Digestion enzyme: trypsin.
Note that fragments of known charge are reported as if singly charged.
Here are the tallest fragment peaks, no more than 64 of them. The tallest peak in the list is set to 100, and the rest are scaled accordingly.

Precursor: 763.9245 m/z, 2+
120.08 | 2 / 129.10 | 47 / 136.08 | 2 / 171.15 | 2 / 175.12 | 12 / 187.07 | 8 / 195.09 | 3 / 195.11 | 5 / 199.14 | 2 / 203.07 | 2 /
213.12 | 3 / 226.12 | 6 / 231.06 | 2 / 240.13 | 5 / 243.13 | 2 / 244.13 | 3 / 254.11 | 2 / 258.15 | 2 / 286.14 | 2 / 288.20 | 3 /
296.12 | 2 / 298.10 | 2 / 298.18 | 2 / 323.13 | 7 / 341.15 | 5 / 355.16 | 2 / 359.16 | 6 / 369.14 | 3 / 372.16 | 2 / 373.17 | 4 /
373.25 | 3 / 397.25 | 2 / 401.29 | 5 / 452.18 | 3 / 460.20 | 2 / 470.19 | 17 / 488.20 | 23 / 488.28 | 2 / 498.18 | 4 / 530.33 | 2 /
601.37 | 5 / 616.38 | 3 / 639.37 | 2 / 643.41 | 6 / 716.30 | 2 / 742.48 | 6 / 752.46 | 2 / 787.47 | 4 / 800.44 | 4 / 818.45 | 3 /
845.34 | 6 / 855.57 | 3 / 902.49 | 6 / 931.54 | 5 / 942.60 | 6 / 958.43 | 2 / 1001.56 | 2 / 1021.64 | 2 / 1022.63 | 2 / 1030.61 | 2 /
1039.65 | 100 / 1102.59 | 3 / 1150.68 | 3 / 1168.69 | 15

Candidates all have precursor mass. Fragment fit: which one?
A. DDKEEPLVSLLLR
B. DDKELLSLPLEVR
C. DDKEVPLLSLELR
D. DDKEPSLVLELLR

D: DDKEPSLVLELLR. How many b and y ions match? 8 for A, 6 for B, 8 for C and 13 for D.

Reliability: 99%
What each peak is:
175.12  y1
203.07  a2
231.06  b2
240.13  internal KE-H2O
243.13  internal LE
244.13  internal DK
258.15  internal KE
288.20  y2
298.18  internal PSL
341.15  b3-H2O
355.16  internal DKE-H2O
359.16  b3
373.17  internal DKE
397.25  internal PSLV
401.29  y3
460.20  a4
470.19  b4-H2O
488.20  b4
530.33  y4
639.37  internal PSLVLE
643.41  y5
742.48  y6
855.57  y7
942.60  y8
1021.64  y9-H2O
1022.63  y9-NH3
1039.65  y9
1150.68  y10-H2O
1168.69  y10